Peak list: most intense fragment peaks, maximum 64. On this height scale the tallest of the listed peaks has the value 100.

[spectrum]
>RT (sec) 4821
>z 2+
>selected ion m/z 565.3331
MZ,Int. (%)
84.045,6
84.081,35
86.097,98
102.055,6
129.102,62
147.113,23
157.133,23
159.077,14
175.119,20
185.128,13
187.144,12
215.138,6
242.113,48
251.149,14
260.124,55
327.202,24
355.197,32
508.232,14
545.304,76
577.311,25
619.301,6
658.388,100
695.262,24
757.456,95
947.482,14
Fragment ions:
y6: 658.39
L/I immonium: 86.10
y7: 757.46
y5: 545.30
y1-H2O: 129.10
b3: 260.12
b3-H2O: 242.11
K-NH3 immonium: 84.08
b4-H2O: 355.20
y1: 147.11
b2: 159.08
internal-TI-CO: 187.14
internal-TI: 215.14
Q-NH3 immonium: 84.05
Candidate: TGTIVIGQNVK, secure
PTMs: none
Elemental formula: C49H88N14O16
Theoretical neutral mass: 1128.6503 Da
Error: +1.2 ppm
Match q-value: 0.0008
From protein: Flagellar P-ring protein (flgI, Q88ES0)
Neutral mass: 1128.652 Da

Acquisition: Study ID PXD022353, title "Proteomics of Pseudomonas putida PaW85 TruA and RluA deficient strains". Taxonomy: Pseudomonas putida KT2440. Experimental condition: strain: PaW85 (KT2440 isogenic); material: whole cells; genotype: wild type; medium: M9 glucose + casamino acids; time: mid-log phase. Digestion protease: trypsin. Data were collected on LTQ Orbitrap XL.